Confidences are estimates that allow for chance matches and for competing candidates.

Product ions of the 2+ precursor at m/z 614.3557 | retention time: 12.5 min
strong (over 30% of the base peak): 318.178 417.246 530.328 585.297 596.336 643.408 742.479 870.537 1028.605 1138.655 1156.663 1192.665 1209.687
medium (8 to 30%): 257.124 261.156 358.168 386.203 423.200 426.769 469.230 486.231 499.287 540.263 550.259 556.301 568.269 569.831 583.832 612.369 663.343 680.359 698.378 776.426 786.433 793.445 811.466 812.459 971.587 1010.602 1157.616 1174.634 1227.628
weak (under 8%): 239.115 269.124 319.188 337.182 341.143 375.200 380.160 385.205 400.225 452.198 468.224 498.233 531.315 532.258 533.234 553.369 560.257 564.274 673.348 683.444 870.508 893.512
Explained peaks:
- y2 +NK, 261.16
- y3 +G, 318.18
- y4 +V, 417.25
- y5 +I, 530.33
- y6 +I, 643.41
- y7 +V, 742.48
- y8 +Q, 870.54
- y9 +T, 971.59
- y10 +G, 1028.61
- y11 +Q, 1156.66
- b3 +AQG, 257.12
- b4 +T, 358.17
- b5 +Q, 486.23
- b6 +V, 585.30
- b7 +I, 698.38
- b8 +I, 811.47
- y4-NH3, 400.23
- y10-H2O, 1010.60
- y11-H2O, 1138.66
- y11-H2O++, 569.83
- b3-H2O, 239.12
- b4-NH3, 341.14
- b5-H2O, 468.22
- b6-NH3, 568.27
- b7-H2O, 680.36
- b8-H2O, 793.45
- b9-NH3, 893.51
- GTQV internal, 386.20
Best match: AQGTQVIIVGNK 50%; AQGTQVILVGNK 50%
Mass alone cannot separate the I and L versions.

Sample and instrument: Species sampled: Saccharomyces cerevisiae. Experimental condition: strain: BY4741; material: isolated vacuoles; genotype: vps35 deletion; time: stationary phase. The digesting enzyme was trypsin. Spectra were acquired on timsTOF Pro.